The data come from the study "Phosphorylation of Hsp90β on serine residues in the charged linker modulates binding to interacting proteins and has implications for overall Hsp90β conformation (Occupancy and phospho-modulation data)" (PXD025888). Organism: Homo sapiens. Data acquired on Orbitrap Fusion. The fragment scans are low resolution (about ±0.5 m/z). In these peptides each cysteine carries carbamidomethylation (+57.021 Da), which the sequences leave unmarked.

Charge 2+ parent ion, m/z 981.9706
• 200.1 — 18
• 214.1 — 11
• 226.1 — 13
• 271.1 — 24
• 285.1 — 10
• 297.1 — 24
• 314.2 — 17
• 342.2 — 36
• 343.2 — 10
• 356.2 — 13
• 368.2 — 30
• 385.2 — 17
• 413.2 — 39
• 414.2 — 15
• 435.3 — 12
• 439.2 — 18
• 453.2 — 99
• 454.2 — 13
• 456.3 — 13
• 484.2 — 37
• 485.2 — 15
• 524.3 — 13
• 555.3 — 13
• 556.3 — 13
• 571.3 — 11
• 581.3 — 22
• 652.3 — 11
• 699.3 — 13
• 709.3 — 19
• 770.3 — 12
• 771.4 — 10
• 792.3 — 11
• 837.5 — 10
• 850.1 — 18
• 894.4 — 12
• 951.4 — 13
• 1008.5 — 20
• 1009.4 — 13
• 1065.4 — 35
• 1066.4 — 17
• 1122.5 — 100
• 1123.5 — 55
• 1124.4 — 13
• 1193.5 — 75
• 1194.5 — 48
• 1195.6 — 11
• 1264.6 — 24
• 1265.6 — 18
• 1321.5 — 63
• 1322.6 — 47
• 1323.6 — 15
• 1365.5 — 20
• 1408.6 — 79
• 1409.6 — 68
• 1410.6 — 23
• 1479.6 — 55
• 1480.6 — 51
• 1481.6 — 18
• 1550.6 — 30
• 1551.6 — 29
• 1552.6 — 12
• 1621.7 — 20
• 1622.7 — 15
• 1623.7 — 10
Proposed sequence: GAAAAAAASGAAGGGGGGAGAGAPGGGR[Label:13C(6)15N(4)] (confidence 0.99)
Monoisotopic mass: 1961.9291 Da
Error: -1.3 ppm
Matched intensity: 81%
Bond coverage: 21 of 27
Organism: Homo sapiens
Stretches of unproven order: G1-A3, G18-A19, G25-R28
Peak assignments: 200.1 [b3], 271.1 [b4], 314.2 [a5], 342.2 [b5], 356.2 [y4], 385.2 [a6], 413.2 [b6], 435.3 [y5-H2O], 453.2 [y5], 454.2 [y5 13C], 456.3 [a7], 484.2 [b7], 485.2 [b7 13C], 524.3 [y6], 555.3 [b8], 581.3 [y7], 652.3 [y8], 699.3 [b10], 709.3 [y9], 770.3 [b11], 837.5 [y11], 894.4 [y12], 951.4 [y13], 1008.5 [y14], 1009.4 [y14 13C], 1065.4 [y15], 1066.4 [y15 13C], 1122.5 [y16], 1123.5 [y16 13C], 1193.5 [y17], 1194.5 [y17 13C], 1264.6 [y18], 1265.6 [y18 13C], 1321.5 [y19], 1322.6 [y19 13C], 1408.6 [y20], 1409.6 [y20 13C], 1479.6 [y21], 1480.6 [y21 13C], 1550.6 [y22], 1551.6 [y22 13C], 1621.7 [y23], 1622.7 [y23 13C]